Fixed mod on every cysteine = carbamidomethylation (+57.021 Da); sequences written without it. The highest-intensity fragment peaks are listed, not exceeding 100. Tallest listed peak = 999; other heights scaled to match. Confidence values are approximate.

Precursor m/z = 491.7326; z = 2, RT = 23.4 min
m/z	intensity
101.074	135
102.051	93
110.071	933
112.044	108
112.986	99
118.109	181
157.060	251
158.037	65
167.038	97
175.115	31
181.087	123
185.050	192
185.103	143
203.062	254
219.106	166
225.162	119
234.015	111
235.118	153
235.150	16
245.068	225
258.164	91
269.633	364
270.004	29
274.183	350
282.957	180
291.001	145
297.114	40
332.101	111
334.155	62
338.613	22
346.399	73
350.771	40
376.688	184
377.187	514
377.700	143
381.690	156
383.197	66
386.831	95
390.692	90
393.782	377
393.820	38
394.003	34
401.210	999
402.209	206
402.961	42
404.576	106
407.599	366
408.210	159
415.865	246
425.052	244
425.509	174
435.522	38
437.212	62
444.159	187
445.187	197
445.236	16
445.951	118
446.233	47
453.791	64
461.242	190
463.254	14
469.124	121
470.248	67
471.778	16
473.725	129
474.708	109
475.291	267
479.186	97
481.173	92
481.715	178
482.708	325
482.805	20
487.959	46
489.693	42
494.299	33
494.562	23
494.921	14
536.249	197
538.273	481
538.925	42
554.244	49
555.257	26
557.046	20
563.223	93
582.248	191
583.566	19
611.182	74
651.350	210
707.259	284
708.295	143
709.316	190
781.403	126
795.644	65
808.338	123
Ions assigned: 175.12: y1; 401.21: y3; 538.27: y4; 269.63: y4++; 651.35: y5; 203.06: b2; 332.10: b3; 445.19: b4; 582.25: b5; 808.34: b7; 383.20: y3-H2O; 381.69: y6-H2O++; 185.05: b2-H2O; 110.07: immonium H
Hits:
* SDELHPER (prob. 0.95)
Monoisotopic mass: 981.4516 Da
Precursor mass error: -0.9 ppm
Share of listed intensity explained: 31%
Bond coverage: 5 of 7
Precursor neutral mass: 981.451 Da
Specificity: one end was not made by the enzyme
Order not shown by the fragments: S1-D2, P6-E7

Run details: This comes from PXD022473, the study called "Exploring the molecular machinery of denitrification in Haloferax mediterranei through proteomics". Species: Haloferax mediterranei ATCC 33500. The study characterises the membrane proteome of the haloarchaeon Haloferax mediterranei grown anaerobically with nitrate (denitrifying conditions). Membranes were solubilised with Triton X-100 into micelles, which were enriched for denitrification enzymes by two anion-exchange chromatography steps, and the crude extract and eluates were analysed by LC-MS/MS. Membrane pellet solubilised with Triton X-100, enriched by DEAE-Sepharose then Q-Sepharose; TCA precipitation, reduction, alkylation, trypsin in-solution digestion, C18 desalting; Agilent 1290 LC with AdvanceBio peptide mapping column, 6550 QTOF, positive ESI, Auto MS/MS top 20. Sample details: strain: R-4 (ATCC 33500); material: membrane fraction (detergent micelles); genotype: wild type; treatment: anaerobic with 50 mM nitrate (denitrifying); time: 6 days anaerobic incubation; medium: 20% salt water with 0.5% yeast extract; extract: Triton X-100 solubilised membrane proteins; method: reversed-phase peptide LC, positive ESI QTOF, Auto MS/MS. Peptides were produced with trypsin as the protease. Precursors were fragmented using CID.